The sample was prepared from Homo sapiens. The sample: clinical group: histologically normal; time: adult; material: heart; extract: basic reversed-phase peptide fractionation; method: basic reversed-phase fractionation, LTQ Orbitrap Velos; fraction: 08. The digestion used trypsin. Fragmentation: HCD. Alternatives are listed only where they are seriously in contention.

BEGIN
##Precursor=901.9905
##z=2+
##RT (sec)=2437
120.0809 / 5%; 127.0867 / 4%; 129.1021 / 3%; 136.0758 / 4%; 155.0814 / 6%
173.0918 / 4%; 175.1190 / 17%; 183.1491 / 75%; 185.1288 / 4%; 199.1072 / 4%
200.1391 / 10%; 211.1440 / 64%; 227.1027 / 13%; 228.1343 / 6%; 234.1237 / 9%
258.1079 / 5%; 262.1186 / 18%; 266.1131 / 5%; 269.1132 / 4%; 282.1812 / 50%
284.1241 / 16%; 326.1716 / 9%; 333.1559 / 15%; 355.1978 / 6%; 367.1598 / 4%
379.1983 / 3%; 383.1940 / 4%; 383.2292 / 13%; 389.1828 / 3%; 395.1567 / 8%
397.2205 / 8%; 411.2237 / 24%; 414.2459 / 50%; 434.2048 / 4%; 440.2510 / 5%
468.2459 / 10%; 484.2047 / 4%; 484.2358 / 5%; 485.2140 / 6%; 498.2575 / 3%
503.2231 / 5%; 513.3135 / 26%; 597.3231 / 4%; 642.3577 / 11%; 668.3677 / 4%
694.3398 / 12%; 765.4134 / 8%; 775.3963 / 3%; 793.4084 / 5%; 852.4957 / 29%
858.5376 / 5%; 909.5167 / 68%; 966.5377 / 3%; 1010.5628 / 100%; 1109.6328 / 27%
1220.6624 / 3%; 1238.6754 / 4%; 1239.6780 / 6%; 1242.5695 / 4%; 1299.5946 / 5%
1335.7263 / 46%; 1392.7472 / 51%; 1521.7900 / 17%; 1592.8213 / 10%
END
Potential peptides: {"PLAEGPQ(deam)VTGPIEVPAAR": "99%"}
Modifications: deamidation on Q7 | Chemical formula: C80H131N21O26 | Error: +5.0 ppm | Share of listed intensity explained: 85% | Cleavages seen: 13 of 17 | Protein match: Cysteine-rich protein 2 (CRIP2, P52943) | Protein positions: 80-97 | Residues the ladder does not order: P1-L2, P11-I12, P15-A17
Assigned peaks: 127.0867 (int. GP-CO); 155.0814 (int. GP); 175.1190 (y1); 183.1491 (a2); 185.1288 (int. LA); 199.1072 (int. PQ(deam)-CO); 211.1440 (b2); 227.1027 (int. PQ(deam)); 258.1079 (int. AEG); 266.1131 (int. EGP-H2O); 282.1812 (b3); 284.1241 (int. EGP); 326.1716 (int. PQ(deam)V); 355.1978 (int. VTGP); 383.1940 (int. GPQ(deam)V); 383.2292 (a4); 397.2205 (y4-NH3); 411.2237 (b4); 414.2459 (y4); 440.2510 (a5); 468.2459 (b5); 513.3135 (y5); 642.3577 (y6); 668.3677 (y13^2); 694.3398 (b7); 765.4134 (a8); 775.3963 (b8-H2O); 793.4084 (b8); 852.4957 (y8); 909.5167 (y9); 1010.5628 (y10); 1109.6328 (y11); 1220.6624 (y12-H2O); 1238.6754 (y12); 1239.6780 (y12 M+1); 1335.7263 (y13); 1392.7472 (y14); 1521.7900 (y15); 1592.8213 (y16)